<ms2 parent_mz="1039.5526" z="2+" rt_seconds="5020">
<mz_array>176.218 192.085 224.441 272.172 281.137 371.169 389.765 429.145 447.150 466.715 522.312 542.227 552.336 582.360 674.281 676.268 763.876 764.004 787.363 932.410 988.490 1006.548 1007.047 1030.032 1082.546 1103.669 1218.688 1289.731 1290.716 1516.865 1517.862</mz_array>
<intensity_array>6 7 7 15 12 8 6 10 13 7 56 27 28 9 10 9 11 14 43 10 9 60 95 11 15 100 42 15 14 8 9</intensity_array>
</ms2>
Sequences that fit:
1) Q[Deamidated]SMTLNLADPVGSLKPHLR	0.50
2) QSMTLN[Deamidated]LADPVGSLKPHLR	0.25
3) QSMTLNLADPVGSLKPHLR selected as M+1	0.15
Protein: Transcription factor Jun (JUN, P05412)
Position in protein: 36-54
Species: Homo sapiens
Peak identities (best match): 522.312 -> y4 | 552.336 -> y10 2+ | 582.360 -> int. PVGSLK | 1103.669 -> y10 | 1218.688 -> y11 | 1289.731 -> y12 | 1516.865 -> y14 | 1517.862 -> y14 iso1

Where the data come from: Sample: Homo sapiens. Sample conditions: strain: U2OS; treatment: hydroxyurea; time: 2 h; extract: His10-SUMO-2 conjugate purification (denaturing). Proteins were subjected to digestion with trypsin. Acquired with HCD fragmentation.